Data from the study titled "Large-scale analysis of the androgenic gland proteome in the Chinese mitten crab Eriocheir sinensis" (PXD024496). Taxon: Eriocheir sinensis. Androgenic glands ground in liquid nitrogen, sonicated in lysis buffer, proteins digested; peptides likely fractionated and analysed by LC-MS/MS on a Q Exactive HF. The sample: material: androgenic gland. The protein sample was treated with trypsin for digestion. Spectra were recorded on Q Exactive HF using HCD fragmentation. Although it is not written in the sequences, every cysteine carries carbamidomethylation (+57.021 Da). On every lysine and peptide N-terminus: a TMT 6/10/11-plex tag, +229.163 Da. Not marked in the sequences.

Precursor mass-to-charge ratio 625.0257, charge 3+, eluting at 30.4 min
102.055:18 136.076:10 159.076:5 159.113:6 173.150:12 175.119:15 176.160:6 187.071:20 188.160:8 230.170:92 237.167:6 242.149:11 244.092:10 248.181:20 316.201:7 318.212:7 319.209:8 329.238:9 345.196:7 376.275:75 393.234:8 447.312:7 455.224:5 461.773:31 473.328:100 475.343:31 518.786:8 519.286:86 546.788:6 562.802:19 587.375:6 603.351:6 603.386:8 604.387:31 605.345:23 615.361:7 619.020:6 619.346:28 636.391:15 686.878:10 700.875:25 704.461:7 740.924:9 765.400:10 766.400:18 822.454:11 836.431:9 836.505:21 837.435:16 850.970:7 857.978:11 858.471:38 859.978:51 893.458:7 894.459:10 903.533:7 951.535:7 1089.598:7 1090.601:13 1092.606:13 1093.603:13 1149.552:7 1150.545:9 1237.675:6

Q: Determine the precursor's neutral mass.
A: 1872.055 Da. Working: subtract the proton mass 1.00728 from the m/z, then multiply by 3.

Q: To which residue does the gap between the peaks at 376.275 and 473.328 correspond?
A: The spacing comes out at 97.053. That corresponds to proline (P), residue mass 97.053.

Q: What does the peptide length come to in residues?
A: The peptide has 10 residues.

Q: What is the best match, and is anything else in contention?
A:
  YGKDDSLYPK, very high, 99%

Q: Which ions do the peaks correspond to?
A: 136.076 = Y immonium, 230.170 = cleaved tag, 237.167 = y2^2, 376.275 = y1, 393.234 = b1, 461.773 = b4^2, 473.328 = y2, 519.286 = b5^2, 562.802 = b6^2, 619.020 = p-18^3, 619.346 = b7^2, 636.391 = y3, 700.875 = b8^2, 740.924 = y9^2, 836.505 = y5, 951.535 = y6, 1237.675 = b7

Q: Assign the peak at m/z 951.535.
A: At m/z 951.535: y6, corresponding to the last 6 residues (DSLYPK), charge 1+.

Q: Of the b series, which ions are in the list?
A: b1, b4, b5, b6, b7 and b8.

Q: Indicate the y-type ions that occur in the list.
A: y1, y2, y3, y5, y6 and y9.

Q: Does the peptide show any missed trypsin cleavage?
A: The number of missed sites is 1: after K3.